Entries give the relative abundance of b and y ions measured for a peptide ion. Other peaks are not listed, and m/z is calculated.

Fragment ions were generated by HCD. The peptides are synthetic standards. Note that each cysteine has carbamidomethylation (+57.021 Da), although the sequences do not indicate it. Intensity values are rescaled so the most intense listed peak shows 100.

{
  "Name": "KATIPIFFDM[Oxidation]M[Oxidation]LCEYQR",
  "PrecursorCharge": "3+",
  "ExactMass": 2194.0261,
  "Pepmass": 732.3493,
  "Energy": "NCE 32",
  "mzs": [175.119,200.139,301.187,303.178,378.161,414.271,466.241,517.289,581.738,590.807,595.283,624.408,755.314,771.476,868.398,891.388,918.545,1015.434,1033.572,1180.607,1277.496,1571.633],
  "intensities": [28,10,3,18,3,53,26,4,3,8,33,25,100,27,47,11,3,15,17,9,8,3],
  "annotation": ["y1","b2","b3","y2","y5++","b4","y3","b9++","y8++","b10++","y4","b6","y5","b7","y6","y13++","b8","y7","b9","b10","y9","y11"]
}

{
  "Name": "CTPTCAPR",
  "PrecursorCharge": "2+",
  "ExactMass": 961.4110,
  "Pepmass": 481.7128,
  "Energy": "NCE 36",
  "mzs": [175.119,262.086,272.172,343.209,351.174,359.138,503.239,604.287,701.340,802.388],
  "intensities": [5,8,7,6,12,2,21,29,100,2],
  "annotation": ["y1","b2","y2","y3","y6++","b3","y4","y5","y6","y7"]
}

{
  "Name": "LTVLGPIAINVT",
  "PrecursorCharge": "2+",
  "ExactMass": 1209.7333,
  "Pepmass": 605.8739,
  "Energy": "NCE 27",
  "mzs": [120.066,215.139,219.134,314.207,333.177,427.292,446.261,484.313,517.298,581.366,694.450,727.435,765.487,784.456,878.571,897.540,992.614,1091.682],
  "intensities": [35,28,34,35,16,30,5,15,11,10,23,13,63,20,30,10,100,16],
  "annotation": ["y1","b2","y2","b3","y3","b4","y4","b5","y5","b6","b7","y7","b8","y8","b9","y9","b10","b11"]
}

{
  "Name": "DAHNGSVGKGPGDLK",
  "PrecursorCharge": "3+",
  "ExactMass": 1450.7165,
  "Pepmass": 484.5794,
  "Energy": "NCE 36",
  "mzs": [147.113,187.071,260.197,265.153,324.130,386.222,432.245,438.173,495.195,529.298,539.257,582.227,586.320,596.771,653.313,681.295,714.414,738.317,771.436],
  "intensities": [79,10,100,9,48,3,11,15,15,30,4,28,76,4,5,11,8,12,23],
  "annotation": ["y1","b2","y2","y5++","b3","y8++","y4","b4","b5","y5","b12++","b6","y6","b13++","b14++","b7","y7","b8","y8"]
}

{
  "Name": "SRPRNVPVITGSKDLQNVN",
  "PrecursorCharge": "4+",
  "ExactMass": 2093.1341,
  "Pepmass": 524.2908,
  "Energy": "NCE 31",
  "mzs": [133.061,232.129,244.140,346.172,355.706,374.224,422.242,453.767,503.283,510.309,540.978,560.833,583.664,585.323,587.315,589.344,611.337,617.674,621.678,632.860,644.349,654.701,696.907,754.421,810.963,874.992],
  "intensities": [100,11,2,1,11,2,1,54,12,51,17,14,23,6,3,16,12,6,50,30,8,26,9,17,15,6],
  "annotation": ["y1","y2","b2","y3","b6++","b10+++","b12+++","b8++","b14+++","b9++","b15+++","b10++","b16+++","y16+++","y5","b11++","b5","y17+++","b17+++","b12++","y12++","b18+++","b13++","b14++","b15++","b16++"]
}

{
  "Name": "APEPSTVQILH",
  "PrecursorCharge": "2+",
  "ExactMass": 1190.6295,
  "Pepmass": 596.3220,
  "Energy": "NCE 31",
  "mzs": [156.077,169.097,269.161,298.140,382.245,395.193,447.756,482.225,510.303,512.277,560.803,583.272,609.372,682.341,710.420,797.452,810.399,894.504,923.483,1023.547,1036.567,1120.600],
  "intensities": [51,56,17,51,10,2,68,2,15,2,30,2,11,2,8,14,5,100,5,15,5,1],
  "annotation": ["y1","b2","y2","b3","y3","b4","y8++","b5","y4","y9++","y10++","b6","y5","b7","y6","y7","b8","y8","b9","y9","b10","y10"]
}

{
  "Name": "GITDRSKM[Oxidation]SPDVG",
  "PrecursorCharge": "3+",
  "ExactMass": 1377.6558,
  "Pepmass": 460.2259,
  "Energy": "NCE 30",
  "mzs": [171.113,175.108,272.160,387.187,453.229,474.219,496.745,543.289,545.271,554.259,602.785,604.782,630.321,652.319,749.350,758.416,905.451,992.483],
  "intensities": [21,15,1,8,1,2,9,2,4,8,100,81,3,5,6,6,2,1],
  "annotation": ["b2","y2","b3","y4","b8++","y5","y9++","b5","b10++","y10++","b11++","y11++","b6","b12++","y7","b7","b8","y9"]
}

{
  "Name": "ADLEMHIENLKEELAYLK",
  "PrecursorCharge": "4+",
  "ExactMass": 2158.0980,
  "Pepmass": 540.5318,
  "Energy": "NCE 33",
  "mzs": [147.113,187.071,260.197,423.260,494.297,497.284,533.963,577.643,607.381,610.848,620.657,658.352,675.369,696.694,731.911,736.424,776.869,800.441,833.411,865.467,865.961,930.482,993.562,1349.731],
  "intensities": [36,46,19,11,11,9,21,40,10,11,29,100,24,62,28,24,3,45,3,45,31,19,12,6],
  "annotation": ["y1","b2","y2","y3","y4","y8++","y13+++","y14+++","y5","y10++","y15+++","y16+++","y11++","y17+++","y12++","y6","b13++","y13++","b14++","y7","y14++","y15++","y8","y11"]
}

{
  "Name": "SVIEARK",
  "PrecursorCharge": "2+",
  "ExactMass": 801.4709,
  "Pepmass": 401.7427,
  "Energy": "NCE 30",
  "mzs": [147.113,187.108,300.192,303.214,308.692,358.227,374.251,503.294,616.378,656.373,715.446],
  "intensities": [3,28,2,1,25,4,31,52,100,1,1],
  "annotation": ["y1","b2","b3","y2","y5++","y6++","y3","y4","y5","b6","y6"]
}

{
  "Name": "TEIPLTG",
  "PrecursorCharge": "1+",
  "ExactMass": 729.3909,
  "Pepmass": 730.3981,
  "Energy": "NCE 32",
  "mzs": [177.087,231.098,290.171,344.182,387.224,441.234,500.308,554.318,655.366],
  "intensities": [15,54,10,8,100,10,9,1,2],
  "annotation": ["y2","b2","y3","b3","y4","b4","y5","b5","b6"]
}